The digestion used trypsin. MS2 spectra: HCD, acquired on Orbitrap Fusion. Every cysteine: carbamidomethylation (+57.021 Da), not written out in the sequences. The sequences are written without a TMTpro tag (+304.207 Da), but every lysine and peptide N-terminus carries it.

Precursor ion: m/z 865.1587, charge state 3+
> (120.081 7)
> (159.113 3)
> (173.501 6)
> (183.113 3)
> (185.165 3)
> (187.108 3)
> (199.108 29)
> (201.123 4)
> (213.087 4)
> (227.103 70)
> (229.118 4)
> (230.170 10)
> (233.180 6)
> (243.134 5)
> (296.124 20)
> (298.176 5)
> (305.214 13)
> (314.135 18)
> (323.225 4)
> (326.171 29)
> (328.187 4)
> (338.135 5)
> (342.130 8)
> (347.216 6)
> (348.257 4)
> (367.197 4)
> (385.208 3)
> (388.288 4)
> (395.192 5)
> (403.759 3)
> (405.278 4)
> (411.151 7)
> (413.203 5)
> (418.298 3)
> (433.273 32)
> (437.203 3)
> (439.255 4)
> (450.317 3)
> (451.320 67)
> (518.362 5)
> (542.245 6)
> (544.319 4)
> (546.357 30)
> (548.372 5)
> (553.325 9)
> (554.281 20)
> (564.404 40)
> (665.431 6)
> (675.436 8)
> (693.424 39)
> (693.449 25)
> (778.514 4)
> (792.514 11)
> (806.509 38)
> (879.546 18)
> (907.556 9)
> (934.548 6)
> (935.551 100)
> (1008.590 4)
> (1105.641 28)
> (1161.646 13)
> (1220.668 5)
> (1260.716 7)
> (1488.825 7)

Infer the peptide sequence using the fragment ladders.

For the precursor at m/z 865.1587 in charge state 3+, the neutral mass is 2592.454 Da.

The y-ion series, read from the C-terminus, with a start of 19.018 (water plus a proton):
y1 451.320: +432.302 = K(+304.21)
y2 564.404: +113.084 = L/I
y3 693.449: +129.045 = E
y4 792.514: +99.065 = V
y5 879.546: +87.032 = S
y6 1008.590: +129.044 = E
y7 1105.641: +97.051 = P
y8 1220.668: +115.027 = D
Last y -> MH+ (whole peptide): 1372.79 = a stretch of undetermined residues

We read the b series from the N-terminus, starting from a proton (1.007):
b1 433.273: +432.266 = Q with the terminal +304.21
b2 546.357: +113.084 = L/I
b3 693.424: +147.067 = F
b4 806.509: +113.085 = L/I
b5 935.551: +129.042 = E
b7 1161.646: +226.095 = possibly E + P (order not shown)
b8 1260.716: +99.070 = V
b10 1488.825: +228.109 = possibly D + L/I, or E + V, or M + P (order not shown)

Between the cleavages of b 1260.716 and y 1220.668, by the precursor mass: 113.08 = L/I

That gives QLFLE{226.095}VLDPESVELK; these steps do not settle the rest. L stands for leucine or isoleucine, which have the same mass.

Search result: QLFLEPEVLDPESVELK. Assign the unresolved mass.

Gap 226.095 -> PE (226.095)
The peptide's calculated mass is 2592.455 Da.

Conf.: 0.99
Annotation: {"b5": 935.551, "EP internal": 227.103, "y1": 451.320, "y2": 564.404, "b3": 693.424, "b4": 806.509, "b1": 433.273, "b2": 546.357, "PEV internal": 326.171, "EP-28 internal": 199.108, "y7": 1105.641, "y3": 693.449, "PES-18 internal": 296.124, "PEVLD internal": 554.281, "y5": 879.546, "PES internal": 314.135, "b7": 1161.646, "intact tag": 305.214, "y4": 792.514, "y7^2+": 553.325, "a5": 907.556, "y3-18": 675.436, "DPE internal": 342.130, "b10": 1488.825, "imm(F)": 120.081, "b8": 1260.716, "a3": 665.431, "PESVE internal": 542.245, "LE internal": 243.134, "y8": 1220.668, "PESV internal": 413.203, "a2": 518.362, "EV internal": 229.118, "a4": 778.514, "PEVL internal": 439.255, "a1": 405.278, "y6": 1008.590, "VLD internal": 328.187, "y7-18^2+": 544.319, "EV-28 internal": 201.123, "DP internal": 213.087, "SV-28 internal": 159.113, "SV internal": 187.108}